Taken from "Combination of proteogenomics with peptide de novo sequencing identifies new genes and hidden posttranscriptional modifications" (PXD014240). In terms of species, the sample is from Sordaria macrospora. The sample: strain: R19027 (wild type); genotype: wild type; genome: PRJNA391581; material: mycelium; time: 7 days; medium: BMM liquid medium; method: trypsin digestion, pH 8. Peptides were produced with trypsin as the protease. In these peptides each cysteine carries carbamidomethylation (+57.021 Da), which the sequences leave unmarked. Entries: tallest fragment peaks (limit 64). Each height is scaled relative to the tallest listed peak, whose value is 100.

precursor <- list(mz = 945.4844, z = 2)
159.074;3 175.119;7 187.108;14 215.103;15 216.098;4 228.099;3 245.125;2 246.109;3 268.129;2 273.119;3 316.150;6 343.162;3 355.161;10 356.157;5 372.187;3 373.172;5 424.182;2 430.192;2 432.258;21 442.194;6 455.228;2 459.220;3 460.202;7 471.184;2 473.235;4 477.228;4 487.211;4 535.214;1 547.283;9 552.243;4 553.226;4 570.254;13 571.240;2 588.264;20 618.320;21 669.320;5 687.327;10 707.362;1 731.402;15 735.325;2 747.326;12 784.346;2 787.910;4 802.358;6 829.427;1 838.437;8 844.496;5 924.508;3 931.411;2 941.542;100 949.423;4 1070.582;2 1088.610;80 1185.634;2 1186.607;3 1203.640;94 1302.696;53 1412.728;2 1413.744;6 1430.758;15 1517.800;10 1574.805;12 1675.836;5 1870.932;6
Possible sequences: {"DVTGSQVDFPIIADKER": 0.99}
Modified residues: none
Molecular formula: C82H132N22O29
Monoisotopic mass: 1888.9531 Da
Cleavages seen: 14 of 16
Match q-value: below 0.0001
From protein: Thioredoxin domain-containing protein (SMACR_07435, A0A8S8ZLW2)
Precursor neutral mass: 1888.954 Da
Annotation:
m/z 175.119: y(1)
m/z 187.108: a(2)
m/z 215.103: b(2)
m/z 216.098: int. SQ
m/z 228.099: int. TGS-H2O
m/z 246.109: int. TGS
m/z 273.119: int. GSQ
m/z 316.150: b(3)
m/z 343.162: int. QVD
m/z 355.161: b(4)-H2O
m/z 372.187: int. GSQV
m/z 373.172: b(4)
m/z 430.192: int. SQVD
m/z 432.258: y(3)
m/z 442.194: b(5)-H2O
m/z 459.220: int. VDFP
m/z 460.202: b(5)
m/z 547.283: y(4)
m/z 570.254: b(6)-H2O
m/z 571.240: b(6)-NH3
m/z 588.264: b(6)
m/z 618.320: y(5)
m/z 669.320: b(7)-H2O
m/z 687.327: b(7)
m/z 707.362: y(12)-NH3++
m/z 731.402: y(6)
m/z 784.346: b(8)-H2O
m/z 787.910: y(14)++
m/z 802.358: b(8)
m/z 829.427: y(15)-H2O++
m/z 838.437: y(15)++
m/z 844.496: y(7)
m/z 924.508: y(8)-NH3
m/z 931.411: b(9)-H2O
m/z 941.542: y(8)
m/z 949.423: b(9)
m/z 1070.582: y(9)-H2O
m/z 1088.610: y(9)
m/z 1185.634: y(10)-H2O
m/z 1186.607: y(10)-NH3
m/z 1203.640: y(10)
m/z 1302.696: y(11)
m/z 1412.728: y(12)-H2O
m/z 1413.744: y(12)-NH3
m/z 1430.758: y(12)
m/z 1517.800: y(13)
m/z 1574.805: y(14)
m/z 1675.836: y(15)